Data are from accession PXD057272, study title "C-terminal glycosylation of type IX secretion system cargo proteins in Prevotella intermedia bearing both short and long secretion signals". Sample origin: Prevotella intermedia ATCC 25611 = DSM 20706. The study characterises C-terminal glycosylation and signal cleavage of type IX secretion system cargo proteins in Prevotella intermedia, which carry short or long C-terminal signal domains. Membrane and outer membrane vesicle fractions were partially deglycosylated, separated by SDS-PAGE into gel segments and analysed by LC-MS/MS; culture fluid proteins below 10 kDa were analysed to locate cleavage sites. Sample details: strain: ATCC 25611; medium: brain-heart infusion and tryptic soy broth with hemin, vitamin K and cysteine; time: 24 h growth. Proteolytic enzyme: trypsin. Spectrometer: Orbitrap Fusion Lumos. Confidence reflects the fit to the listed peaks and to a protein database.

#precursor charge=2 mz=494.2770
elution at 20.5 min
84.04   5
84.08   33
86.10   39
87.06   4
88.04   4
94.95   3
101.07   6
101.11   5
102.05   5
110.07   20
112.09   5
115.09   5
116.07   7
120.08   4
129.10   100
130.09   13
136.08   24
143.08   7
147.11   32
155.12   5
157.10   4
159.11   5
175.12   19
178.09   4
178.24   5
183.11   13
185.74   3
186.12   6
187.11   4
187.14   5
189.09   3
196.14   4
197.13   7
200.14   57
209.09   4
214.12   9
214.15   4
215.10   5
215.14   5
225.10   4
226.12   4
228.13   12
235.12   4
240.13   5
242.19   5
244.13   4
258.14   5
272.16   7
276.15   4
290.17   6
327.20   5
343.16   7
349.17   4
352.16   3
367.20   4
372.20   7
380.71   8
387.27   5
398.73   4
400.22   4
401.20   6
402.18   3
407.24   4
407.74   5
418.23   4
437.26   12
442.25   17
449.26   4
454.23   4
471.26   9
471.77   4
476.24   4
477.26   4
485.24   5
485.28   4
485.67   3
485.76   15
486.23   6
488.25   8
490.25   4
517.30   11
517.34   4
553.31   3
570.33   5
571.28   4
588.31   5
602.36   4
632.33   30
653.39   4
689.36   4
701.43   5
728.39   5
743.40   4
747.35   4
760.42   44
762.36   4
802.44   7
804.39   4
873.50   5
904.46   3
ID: NLKDVQE(+14.02)K - 90%
Mods: methylation on E7; Error: -0.2 ppm; Intensity explained: 56%; From protein: Cell surface protein (CUC04_06505, A0A2G9II70); Measured neutral mass: 986.539 Da; Order not fixed by the main ion series: none
Assigned peaks: y1-H2O (129.10) | a2 (200.14) | y6 (760.42) | imm(L/I) (86.10) | imm(K-NH3) (84.08) | y1 (147.11) | y5 (632.33) | precursor-NH3(2+) (485.76) | y1-NH3 (130.09) | y7(2+) (437.26) | b2 (228.13) | y4 (517.30) | b4 (471.26) | y6(2+) (380.71) | y2-H2O (272.16) | internal-DVQ (343.16) | y6-NH3(2+) (372.20) | y3-NH3 (401.20) | imm(Q) (101.07) | y2 (290.17) | b5 (570.33) | imm(K) (101.11) | imm(Q-NH3) (84.04) | a1 (87.06) | y6-NH3 (743.40) | imm(D) (88.04) | y3 (418.23) | y3-H2O (400.22) | precursor-H2O(2+) (485.28) | b4-NH3 (454.23)